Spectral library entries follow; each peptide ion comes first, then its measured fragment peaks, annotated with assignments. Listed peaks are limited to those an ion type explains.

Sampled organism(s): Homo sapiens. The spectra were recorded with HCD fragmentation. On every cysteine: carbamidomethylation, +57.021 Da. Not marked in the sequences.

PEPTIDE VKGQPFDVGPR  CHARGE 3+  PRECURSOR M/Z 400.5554
120.081 42 imm(F)
158.092 5 y1-NH3
175.119 27 y1
186.087 5 internal GQ
214.635 4 y4²⁺
228.171 6 b2
254.161 9 y2-H2O
255.144 7 y2-NH3
255.655 6 b5²⁺
272.172 13 y2
312.167 11 y3-NH3
329.193 70 y3
360.155 24 internal PFD
394.208 10 y7²⁺
396.225 6 b4-NH3
411.235 5 y4-NH3
413.251 22 b4
428.262 73 y4
510.305 13 b5
543.289 100 y5
550.793 4 y10²⁺
673.332 7 y6-NH3
690.354 10 y6
772.399 20 b7
787.411 5 y7
Match confidence: confident, 99%

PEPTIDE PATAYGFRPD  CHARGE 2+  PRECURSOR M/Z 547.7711
120.082 31 imm(F)
136.077 21 imm(Y)
141.104 56 a2
145.098 4 internal AT-CO
169.099 62 b2
173.093 10 internal AT
231.099 19 y2
242.150 14 a3
252.135 10 b3-H2O
270.147 35 b3
323.173 15 b4-H2O
341.183 11 b4
454.720 5 y8-H2O²⁺
524.265 5 internal YGFR
534.271 9 y4
538.768 24 precursor-H2O²⁺
591.293 58 y5
754.358 76 y6
825.395 51 y7
864.435 5 b8
926.444 100 y8
997.482 42 y9
Match confidence: confident, 99%